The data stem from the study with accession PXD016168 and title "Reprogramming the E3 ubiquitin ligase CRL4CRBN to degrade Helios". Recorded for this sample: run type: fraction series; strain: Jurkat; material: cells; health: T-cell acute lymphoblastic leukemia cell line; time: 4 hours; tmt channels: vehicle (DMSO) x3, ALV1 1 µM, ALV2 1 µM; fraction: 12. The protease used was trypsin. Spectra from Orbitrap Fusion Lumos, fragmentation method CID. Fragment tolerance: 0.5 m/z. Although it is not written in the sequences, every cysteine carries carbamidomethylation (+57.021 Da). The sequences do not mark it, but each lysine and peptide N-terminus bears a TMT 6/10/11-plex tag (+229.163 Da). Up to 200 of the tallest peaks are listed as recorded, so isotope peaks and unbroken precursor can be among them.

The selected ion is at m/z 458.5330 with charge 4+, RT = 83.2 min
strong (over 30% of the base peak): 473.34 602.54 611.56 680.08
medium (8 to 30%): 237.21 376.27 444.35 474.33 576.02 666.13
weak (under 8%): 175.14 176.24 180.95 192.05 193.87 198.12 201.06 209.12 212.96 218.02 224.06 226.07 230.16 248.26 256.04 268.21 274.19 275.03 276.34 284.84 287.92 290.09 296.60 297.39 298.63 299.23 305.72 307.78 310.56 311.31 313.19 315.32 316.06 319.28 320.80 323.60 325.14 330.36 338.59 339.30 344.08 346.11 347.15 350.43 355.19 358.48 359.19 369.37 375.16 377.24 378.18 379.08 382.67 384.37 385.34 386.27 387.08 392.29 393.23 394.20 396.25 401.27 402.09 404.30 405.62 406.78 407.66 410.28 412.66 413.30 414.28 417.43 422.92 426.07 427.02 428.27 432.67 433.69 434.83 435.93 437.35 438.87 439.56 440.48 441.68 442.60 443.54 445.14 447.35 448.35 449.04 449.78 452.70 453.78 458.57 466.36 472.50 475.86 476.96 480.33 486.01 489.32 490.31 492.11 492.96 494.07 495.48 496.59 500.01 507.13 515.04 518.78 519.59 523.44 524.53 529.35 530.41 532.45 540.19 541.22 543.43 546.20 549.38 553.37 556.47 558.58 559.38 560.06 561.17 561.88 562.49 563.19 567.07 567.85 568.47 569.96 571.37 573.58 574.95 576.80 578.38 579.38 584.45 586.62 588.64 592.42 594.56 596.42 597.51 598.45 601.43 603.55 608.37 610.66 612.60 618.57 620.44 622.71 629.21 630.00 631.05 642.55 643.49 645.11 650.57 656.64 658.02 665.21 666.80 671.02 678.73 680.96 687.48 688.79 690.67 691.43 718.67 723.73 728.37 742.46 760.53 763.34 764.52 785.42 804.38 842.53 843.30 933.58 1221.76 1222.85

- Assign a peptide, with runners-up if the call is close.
  RPLPWALSAHPK, 0.99

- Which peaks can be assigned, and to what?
  237.21: y2^2+; 305.72: y3^2+; 376.27: y1; 377.24: y1 isotope; 412.66: y9^3+; 441.68: y6^2+; 444.35: y10-18^3+; 473.34: y2; 474.33: y2 isotope; 475.86: b6^2+; 532.45: b7^2+; 567.07: b8-18^2+; 576.02: b8^2+; 602.54: b9-18^2+; 611.56: b9^2+; 618.57: y9^2+; 666.13: y10-18^2+; 671.02: b10-18^2+; 680.08: b10^2+; 1221.76: b9; 1222.85: b9 isotope